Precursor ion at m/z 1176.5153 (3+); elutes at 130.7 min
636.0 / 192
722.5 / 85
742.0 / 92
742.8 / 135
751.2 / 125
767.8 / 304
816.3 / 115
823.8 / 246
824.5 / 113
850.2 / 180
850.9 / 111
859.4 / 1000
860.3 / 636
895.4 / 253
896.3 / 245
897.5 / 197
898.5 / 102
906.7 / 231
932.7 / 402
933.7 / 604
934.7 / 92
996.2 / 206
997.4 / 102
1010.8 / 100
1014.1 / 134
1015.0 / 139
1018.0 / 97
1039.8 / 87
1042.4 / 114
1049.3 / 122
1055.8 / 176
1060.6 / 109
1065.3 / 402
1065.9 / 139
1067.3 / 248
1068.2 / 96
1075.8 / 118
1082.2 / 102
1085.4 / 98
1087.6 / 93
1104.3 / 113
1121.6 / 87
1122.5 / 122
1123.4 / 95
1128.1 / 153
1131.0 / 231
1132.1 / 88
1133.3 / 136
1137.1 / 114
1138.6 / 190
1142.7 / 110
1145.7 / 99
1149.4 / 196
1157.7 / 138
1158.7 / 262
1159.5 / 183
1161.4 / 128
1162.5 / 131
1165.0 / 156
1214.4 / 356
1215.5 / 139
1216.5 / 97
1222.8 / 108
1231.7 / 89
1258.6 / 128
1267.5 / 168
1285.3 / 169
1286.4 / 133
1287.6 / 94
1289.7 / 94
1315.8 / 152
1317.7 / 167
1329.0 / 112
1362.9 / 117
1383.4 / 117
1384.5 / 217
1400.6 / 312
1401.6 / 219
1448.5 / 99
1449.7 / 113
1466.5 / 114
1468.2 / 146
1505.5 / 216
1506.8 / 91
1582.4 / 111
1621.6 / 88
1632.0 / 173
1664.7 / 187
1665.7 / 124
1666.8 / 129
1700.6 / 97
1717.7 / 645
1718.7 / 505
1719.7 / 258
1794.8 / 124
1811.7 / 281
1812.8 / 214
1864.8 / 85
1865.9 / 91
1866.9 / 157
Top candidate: unknown
Observed mass: 3526.524 Da

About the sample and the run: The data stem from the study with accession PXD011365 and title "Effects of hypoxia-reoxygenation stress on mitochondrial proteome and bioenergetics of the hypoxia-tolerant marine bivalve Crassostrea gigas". Organism of origin: Magallana gigas. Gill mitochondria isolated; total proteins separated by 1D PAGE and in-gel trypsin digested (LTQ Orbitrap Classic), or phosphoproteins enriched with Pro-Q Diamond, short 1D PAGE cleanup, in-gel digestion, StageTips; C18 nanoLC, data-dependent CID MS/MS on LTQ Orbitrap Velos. Conditions of this sample: material: gill mitochondria; extract: phosphoprotein-enriched mitochondrial proteins. Peptides were generated by digestion with trypsin. Frag. method: CID. Low-resolution MS/MS; allow 0.5 m/z on fragment masses.